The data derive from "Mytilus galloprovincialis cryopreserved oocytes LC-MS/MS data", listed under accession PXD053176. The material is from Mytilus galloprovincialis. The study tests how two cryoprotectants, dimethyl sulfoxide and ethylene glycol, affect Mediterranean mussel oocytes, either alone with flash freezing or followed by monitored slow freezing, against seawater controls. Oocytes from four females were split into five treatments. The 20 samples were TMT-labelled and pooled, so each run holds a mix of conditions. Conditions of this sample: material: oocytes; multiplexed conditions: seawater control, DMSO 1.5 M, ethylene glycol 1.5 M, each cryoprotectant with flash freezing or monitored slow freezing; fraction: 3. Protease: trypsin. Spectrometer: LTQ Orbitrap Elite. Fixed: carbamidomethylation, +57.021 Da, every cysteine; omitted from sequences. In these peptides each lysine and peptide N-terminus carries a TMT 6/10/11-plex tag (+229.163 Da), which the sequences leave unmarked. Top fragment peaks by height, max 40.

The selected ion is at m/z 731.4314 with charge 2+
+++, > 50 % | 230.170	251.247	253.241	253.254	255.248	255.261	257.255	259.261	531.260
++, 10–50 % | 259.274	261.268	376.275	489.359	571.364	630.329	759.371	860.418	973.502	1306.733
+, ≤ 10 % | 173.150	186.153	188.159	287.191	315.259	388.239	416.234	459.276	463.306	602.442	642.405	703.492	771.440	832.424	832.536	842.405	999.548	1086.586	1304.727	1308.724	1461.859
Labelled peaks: 376.275 = y1 +K, 489.359 = y2 +L, 602.442 = y3 +L, 703.492 = y4 +T, 832.536 = y5 +E, 287.191 = b1 +G, 416.234 = b2 +E, 531.260 = b3 +D, 630.329 = b4 +V, 759.371 = b5 +E, 860.418 = b6 +T, 973.502 = b7 +L, 1086.586 = b8 +L, 842.405 = b6-H2O, 388.239 = a2, 832.424 = a6, 1461.859 = prec, 230.170 = whole tag
What it could be:
#1 GEDVETLLK | very high
Mods: only the fixed ones
Chemical formula: C59[13C]8H114N12[15N]2O21
Theoretical neutral mass: 1460.8492 Da
Mass error: -0.7 ppm
Matched intensity: 29%
Backbone bonds with an ion: 8 of 8
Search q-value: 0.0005
Source protein: Solute carrier family 34 (Sodium-dependent phosphate cotransporter) (MGAL_10B034196, A0A8B6CZV6)
Residues: 268-276
Organism: Mytilus galloprovincialis
Observed mass: 1460.848 Da
Stretches of unproven order: none